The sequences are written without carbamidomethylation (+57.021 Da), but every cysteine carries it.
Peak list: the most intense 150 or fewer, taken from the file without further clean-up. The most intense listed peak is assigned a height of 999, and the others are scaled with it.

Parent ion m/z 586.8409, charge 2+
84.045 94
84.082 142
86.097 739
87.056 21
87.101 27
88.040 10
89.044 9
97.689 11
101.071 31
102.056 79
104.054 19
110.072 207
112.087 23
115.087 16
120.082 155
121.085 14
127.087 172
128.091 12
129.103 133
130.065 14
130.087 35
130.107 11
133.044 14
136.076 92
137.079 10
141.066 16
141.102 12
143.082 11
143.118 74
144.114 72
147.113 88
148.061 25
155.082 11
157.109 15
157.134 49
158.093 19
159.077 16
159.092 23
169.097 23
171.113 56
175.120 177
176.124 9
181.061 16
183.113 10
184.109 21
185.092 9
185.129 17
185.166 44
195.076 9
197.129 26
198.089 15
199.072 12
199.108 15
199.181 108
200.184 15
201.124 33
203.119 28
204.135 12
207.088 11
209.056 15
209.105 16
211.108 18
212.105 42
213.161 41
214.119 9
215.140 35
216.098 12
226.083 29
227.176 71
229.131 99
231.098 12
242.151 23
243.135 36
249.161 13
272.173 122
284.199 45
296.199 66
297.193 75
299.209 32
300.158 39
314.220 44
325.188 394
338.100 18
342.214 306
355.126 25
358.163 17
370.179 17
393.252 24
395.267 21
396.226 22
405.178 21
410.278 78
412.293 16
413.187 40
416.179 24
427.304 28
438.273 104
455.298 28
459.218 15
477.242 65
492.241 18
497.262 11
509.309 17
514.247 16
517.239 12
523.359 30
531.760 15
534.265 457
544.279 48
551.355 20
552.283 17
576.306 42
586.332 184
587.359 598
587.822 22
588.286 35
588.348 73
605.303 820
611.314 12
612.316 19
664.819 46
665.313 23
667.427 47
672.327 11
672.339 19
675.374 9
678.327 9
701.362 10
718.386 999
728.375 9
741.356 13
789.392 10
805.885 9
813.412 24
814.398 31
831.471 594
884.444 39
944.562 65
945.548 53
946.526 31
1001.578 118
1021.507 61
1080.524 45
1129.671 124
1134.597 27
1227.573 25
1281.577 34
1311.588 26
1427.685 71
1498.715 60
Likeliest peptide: K[+43.0058]GIILAGGSGTR (fairly confident, 85%)
PTMs: carbamylation on K1; Theoretical neutral mass: 1171.6673 Da; Stretches of unproven order: G8-T11
Fragment ions: 86.10 (immonium L/I), 87.10 (immonium L/I iso1), 112.09 (immonium R-NH3), 141.07 (internal-GT-H2O), 143.12 (internal-GI-CO), 144.11 (a1), 157.11 (y1-H2O), 157.13 (internal-LA-CO), 158.09 (y1-NH3), 159.08 (internal-GT), 171.11 (internal-GI), 175.12 (y1), 176.12 (y1 iso1), 185.13 (internal-LA), 199.18 (internal-II-CO), 200.18 (internal-II-CO iso1), 212.11 (b2-NH3), 227.18 (internal-II), 229.13 (b2), 242.15 (internal-LAG), 284.20 (internal-GII), 314.22 (a3), 325.19 (b3-NH3), 342.21 (b3), 427.30 (a4), 438.27 (b4-NH3), 455.30 (b4), 477.24 (y5), 517.24 (y6-NH3), 534.27 (y6), 551.36 (b5-NH3), 605.30 (y7), 701.36 (y8-NH3), 718.39 (y8), 831.47 (y9), 944.56 (y10), 1001.58 (y11)

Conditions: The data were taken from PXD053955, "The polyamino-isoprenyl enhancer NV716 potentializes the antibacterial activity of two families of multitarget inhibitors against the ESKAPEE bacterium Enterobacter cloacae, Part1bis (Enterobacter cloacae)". The sample was sourced from Enterobacter cloacae. Conditions of this sample: strain: ATCC 23355; material: cell lysate; extract: streptavidin enrichment of click-labelled proteins. The proteins underwent trypsin digestion. Analysis was carried out on Q Exactive Plus. Fragment m/z values are singly charged equivalents where a charge could be assigned, and as recorded otherwise.